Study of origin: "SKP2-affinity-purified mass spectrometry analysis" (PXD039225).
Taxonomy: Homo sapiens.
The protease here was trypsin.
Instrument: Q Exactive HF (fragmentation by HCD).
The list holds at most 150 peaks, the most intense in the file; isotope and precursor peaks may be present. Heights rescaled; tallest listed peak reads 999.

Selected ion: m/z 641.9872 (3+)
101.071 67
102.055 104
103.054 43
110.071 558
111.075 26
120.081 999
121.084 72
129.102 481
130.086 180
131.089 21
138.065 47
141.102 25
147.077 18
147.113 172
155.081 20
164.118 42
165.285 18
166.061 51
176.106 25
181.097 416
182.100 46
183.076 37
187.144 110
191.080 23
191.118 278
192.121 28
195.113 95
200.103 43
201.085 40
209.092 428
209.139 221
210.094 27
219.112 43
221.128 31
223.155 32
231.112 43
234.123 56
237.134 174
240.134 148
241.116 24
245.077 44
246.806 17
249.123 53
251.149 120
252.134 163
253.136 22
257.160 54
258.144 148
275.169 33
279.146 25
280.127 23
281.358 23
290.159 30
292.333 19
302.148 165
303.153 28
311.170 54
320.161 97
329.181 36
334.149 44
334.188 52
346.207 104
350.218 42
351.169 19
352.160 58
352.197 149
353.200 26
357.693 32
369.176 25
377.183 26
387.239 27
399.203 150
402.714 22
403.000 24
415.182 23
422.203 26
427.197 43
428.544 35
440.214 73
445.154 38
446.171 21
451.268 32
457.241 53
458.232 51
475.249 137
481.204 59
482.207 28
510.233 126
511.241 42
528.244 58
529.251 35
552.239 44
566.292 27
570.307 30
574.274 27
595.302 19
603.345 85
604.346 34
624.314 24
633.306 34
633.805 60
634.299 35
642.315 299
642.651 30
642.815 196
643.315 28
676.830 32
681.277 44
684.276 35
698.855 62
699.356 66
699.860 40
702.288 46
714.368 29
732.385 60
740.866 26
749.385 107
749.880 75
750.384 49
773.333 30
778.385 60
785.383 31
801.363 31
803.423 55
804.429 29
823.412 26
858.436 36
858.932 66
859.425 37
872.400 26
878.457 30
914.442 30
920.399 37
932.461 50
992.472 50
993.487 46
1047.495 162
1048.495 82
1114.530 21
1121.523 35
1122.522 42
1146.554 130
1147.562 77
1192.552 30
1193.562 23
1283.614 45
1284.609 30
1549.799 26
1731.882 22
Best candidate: (-17.03)-QPAFTIHVDEAEKEAQK
Match probability: 0.99
Monoisotopic mass: 1922.9374 Da; Error: +1.2 ppm; Intensity explained: 76%; Backbone bonds with an ion: 15 of 16; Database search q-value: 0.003; From protein: Cyclin-A2 (CCNA2, P20248); Residues: 96-112; Taxon: Homo sapiens; Order not shown by the fragments: Q1-P2
Marked peaks: {"101.071": "imm. Q", "102.055": "imm. E", "110.071": "imm. H", "111.075": "imm. H 13C", "120.081": "imm. F", "121.084": "imm. F 13C", "129.102": "y1-H2O+", "130.086": "y1-NH3+", "131.089": "y1-NH3+ 13C", "147.113": "y1+", "181.097": "a2+", "182.100": "a2+ 13C", "183.076": "int(EA-H2O)", "191.080": "b2-H2O+", "191.118": "int(AF-CO)", "192.121": "int(AF-CO) 13C", "200.103": "int(AQ)", "201.085": "int(EA)", "209.092": "b2+", "209.139": "int(HV-CO)", "210.094": "b2+ 13C", "219.112": "int(AF)", "221.128": "int(FT-CO)", "223.155": "int(IH-CO)", "231.112": "int(FT-H2O)", "237.134": "int(HV)", "245.077": "int(DE)", "249.123": "int(FT)", "251.149": "int(IH)", "252.134": "a3+", "253.136": "a3+ 13C", "257.160": "y2-H2O+", "258.144": "y2-NH3+", "275.169": "y2+", "280.127": "b3+", "302.148": "int(AFT-H2O)", "303.153": "int(AFT-H2O) 13C", "320.161": "int(AFT)", "329.181": "y3-NH3+", "334.188": "int(TIH-H2O)", "346.207": "y3+", "350.218": "int(IHV)", "352.160": "int(HVD)", "352.197": "int(TIH)", "353.200": "int(TIH) 13C", "357.693": "y6-H2O++", "399.203": "a4+", "415.182": "int(VDEA)", "427.197": "b4+", "445.154": "int(DEAE)", "451.268": "int(TIHV)", "457.241": "y4-H2O+", "475.249": "y4+", "481.204": "int(HVDE)", "482.207": "int(HVDE) 13C", "510.233": "b5-H2O+", "511.241": "b5-H2O+ 13C", "528.244": "b5+", "529.251": "b5+ 13C", "603.345": "y5+", "604.346": "y5+ 13C", "633.306": "y11-H2O++", "633.805": "y11-NH3++", "698.855": "y12++", "699.356": "y12++ 13C", "699.860": "y12++ 13C2", "714.368": "y6-H2O+", "732.385": "y6+", "740.866": "y13-NH3++", "749.385": "y13++", "778.385": "b7+", "803.423": "y7+", "804.429": "y7+ 13C", "858.436": "y15++", "858.932": "y15++ 13C", "914.442": "y8-H2O+", "932.461": "y8+", "992.472": "b9+", "1047.495": "y9+", "1048.495": "y9+ 13C", "1121.523": "b10+", "1122.522": "b10+ 13C", "1146.554": "y10+", "1147.562": "y10+ 13C", "1192.552": "b11+", "1193.562": "b11+ 13C", "1283.614": "y11+", "1284.609": "y11+ 13C"}